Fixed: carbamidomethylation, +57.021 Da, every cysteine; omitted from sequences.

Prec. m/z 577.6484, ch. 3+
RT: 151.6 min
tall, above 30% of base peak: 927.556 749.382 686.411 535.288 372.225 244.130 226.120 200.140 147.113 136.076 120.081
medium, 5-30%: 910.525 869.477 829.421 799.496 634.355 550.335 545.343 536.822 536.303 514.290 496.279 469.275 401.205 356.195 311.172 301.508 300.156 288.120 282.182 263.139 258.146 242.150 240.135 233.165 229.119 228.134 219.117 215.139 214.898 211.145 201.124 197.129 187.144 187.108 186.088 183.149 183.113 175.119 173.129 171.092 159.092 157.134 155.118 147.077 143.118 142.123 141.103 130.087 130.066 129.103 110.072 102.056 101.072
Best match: ITADLLANGIDVYPQK
ID confidence: 99%
Mods: none
Chemical formula: C78H127N19O25
Calculated mass: 1729.9251 Da
Cleavages seen: 9 of 15
Measured neutral mass: 1729.923 Da
Stretches of unproven order: I1-T2, A3-D4, L6-G9, P14-Q15
Assigned peaks: y3 = 372.23 | y6 = 749.38 | imm. Y = 136.08 | y4 = 535.29 | y1 = 147.11 | y1-H2O = 129.10 | b2 = 215.14 | a2 = 187.14 | b4 = 401.21 | b5 = 514.29 | LANG internal = 356.20 | imm. Q = 101.07 | y1-NH3 = 130.09 | b2-H2O = 197.13 | TAD internal = 288.12 | b5-H2O = 496.28 | y5 = 634.36 | b9 = 869.48 | ADL internal = 300.16 | y2-NH3 = 258.15

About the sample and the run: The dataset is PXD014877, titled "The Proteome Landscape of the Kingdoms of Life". Sample details: organism: Gallus gallus; fraction: high-pH fraction 7. Enzymatic digestion was performed using trypsin. Fragmentation: HCD; instrument: Q Exactive.